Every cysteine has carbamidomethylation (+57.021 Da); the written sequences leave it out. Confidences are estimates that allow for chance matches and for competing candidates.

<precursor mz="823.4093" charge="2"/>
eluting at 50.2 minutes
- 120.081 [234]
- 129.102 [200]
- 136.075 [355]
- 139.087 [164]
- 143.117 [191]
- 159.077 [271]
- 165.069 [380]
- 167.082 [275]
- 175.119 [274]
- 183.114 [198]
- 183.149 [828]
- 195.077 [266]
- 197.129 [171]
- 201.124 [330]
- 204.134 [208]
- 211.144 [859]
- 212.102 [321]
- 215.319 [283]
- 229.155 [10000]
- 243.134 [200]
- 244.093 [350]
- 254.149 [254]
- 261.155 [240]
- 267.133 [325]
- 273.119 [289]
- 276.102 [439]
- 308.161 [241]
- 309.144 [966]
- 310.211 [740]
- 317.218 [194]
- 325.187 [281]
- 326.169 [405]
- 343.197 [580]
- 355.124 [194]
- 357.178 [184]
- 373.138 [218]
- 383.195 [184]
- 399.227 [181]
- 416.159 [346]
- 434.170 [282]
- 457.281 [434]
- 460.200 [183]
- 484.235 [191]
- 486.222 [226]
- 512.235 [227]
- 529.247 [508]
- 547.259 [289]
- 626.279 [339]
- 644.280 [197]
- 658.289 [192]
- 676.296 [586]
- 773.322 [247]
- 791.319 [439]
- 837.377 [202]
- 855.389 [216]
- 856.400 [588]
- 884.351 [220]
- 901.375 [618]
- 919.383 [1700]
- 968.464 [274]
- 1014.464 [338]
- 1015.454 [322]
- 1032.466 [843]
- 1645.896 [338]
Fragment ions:
m/z 229.155: y2 +PL
m/z 343.197: y3 +N
m/z 276.102: b2 +M[Oxidation]Q
m/z 434.170: b4 +GT
m/z 547.259: b5 +L
m/z 676.296: b6 +E
m/z 791.319: b7 +D
m/z 919.383: b8 +Q
m/z 1032.466: b9 +I
m/z 211.144: y2-H2O
m/z 325.187: y3-H2O
m/z 326.169: y3-NH3
m/z 484.235: y5-NH3
m/z 212.102: b2-CH4SO
m/z 416.159: b4-H2O
m/z 529.247: b5-H2O
m/z 658.289: b6-H2O
m/z 855.389: b8-CH4SO
m/z 901.375: b8-H2O
m/z 968.464: b9-CH4SO
m/z 1014.464: b9-H2O
m/z 159.077: internal-GT
m/z 183.114: internal-IS-H2O
m/z 201.124: internal-IS
m/z 243.134: internal-LE
m/z 244.093: internal-DQ
m/z 273.119: internal-SAN
m/z 355.124: internal-EDQ-H2O
m/z 357.178: internal-DQI
m/z 373.138: internal-EDQ
m/z 486.222: internal-LEDQ
Match: M[Oxidation]QGTLEDQIISANPL (0.99)
Modifications: oxidation on M1
Theoretical neutral mass: 1644.8029 Da
Mass error: +0.7 ppm
Explained intensity: 68%
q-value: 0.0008
Measured neutral mass: 1644.804 Da

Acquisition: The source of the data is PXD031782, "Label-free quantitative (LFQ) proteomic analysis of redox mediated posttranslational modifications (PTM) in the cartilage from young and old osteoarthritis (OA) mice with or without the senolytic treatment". The biological material was derived from Mus musculus. Conditions of this sample: strain: C57BL/6; material: knee joint cartilage; health: osteoarthritis (anterior cruciate ligament transection). The peptides come from proteins digested with trypsin. Acquisition instrument: Q Exactive HF.